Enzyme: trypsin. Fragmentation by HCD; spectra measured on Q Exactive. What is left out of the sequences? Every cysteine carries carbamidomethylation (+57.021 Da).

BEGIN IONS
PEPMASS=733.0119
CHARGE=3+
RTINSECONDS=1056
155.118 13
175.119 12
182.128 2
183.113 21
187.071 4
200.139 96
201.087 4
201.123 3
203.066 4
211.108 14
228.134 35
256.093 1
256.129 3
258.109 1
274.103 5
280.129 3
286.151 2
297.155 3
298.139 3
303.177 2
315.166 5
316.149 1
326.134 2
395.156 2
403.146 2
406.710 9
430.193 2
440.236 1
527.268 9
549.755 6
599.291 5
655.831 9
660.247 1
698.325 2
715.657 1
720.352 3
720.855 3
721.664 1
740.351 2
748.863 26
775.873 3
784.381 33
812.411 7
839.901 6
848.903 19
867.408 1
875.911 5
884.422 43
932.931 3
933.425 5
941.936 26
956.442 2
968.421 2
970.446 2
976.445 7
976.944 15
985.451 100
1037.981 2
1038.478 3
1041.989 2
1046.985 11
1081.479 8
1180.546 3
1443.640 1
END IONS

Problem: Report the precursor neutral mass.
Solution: From (m/z − 1.00728) × 3 we get 2196.014 Da.

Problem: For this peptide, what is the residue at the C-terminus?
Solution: Arginine [R].

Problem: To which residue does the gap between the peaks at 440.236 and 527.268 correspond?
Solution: Observed 87.032, residue mass 87.032, matched to serine (S).

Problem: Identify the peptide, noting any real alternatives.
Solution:
#1 NLSDAEAGELVGNDRESHQR 99%

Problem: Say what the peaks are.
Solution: y18²⁺ 985.451; a2 200.139; y16²⁺ 884.422; b2 228.134; y14²⁺ 784.381; y13²⁺ 748.863; y17²⁺ 941.936; int. LS-H2O 183.113; y15²⁺ 848.903; y18-NH3²⁺ 976.944; b2-NH3 211.108; y1 175.119; y11²⁺ 655.831; y4 527.268; y6²⁺ 406.710; y9-NH3 1081.479; y18-H2O²⁺ 976.445; y6 812.411; y15-H2O²⁺ 839.901; y9²⁺ 549.755; y16-NH3²⁺ 875.911; int. SDA 274.103; b3 315.166; y17-NH3²⁺ 933.425; y10²⁺ 599.291; int. AE 201.087; int. DA 187.071; int. SD 203.066; y12²⁺ M+1 720.855; y10-NH3 1180.546; b3-NH3 298.139; y14-NH3²⁺ 775.873; int. LS 201.123; y12²⁺ 720.352; y17-H2O²⁺ 932.931; b3-H2O 297.155; b4 430.193; int. SDAE 403.146; y19²⁺ 1041.989; y13-NH3²⁺ 740.351; y2 303.177; y2-NH3 286.151; int. SDA-H2O 256.093; y3 440.236; int. EAG 258.109; int. LSD 316.149

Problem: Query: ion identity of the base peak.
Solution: m/z 985.451: y18²⁺, the last 18 residues (SDAEAGELVGNDRESHQR), charge 2+.

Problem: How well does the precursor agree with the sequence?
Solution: -0.8 ppm, based on a calculated m/z of 733.0125.

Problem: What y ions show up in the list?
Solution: y1, y2, y3, y4, y6, y9, y10, y11, y12, y13, y14, y15, y16, y17, y18 and y19.

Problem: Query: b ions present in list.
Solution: b2, b3 and b4.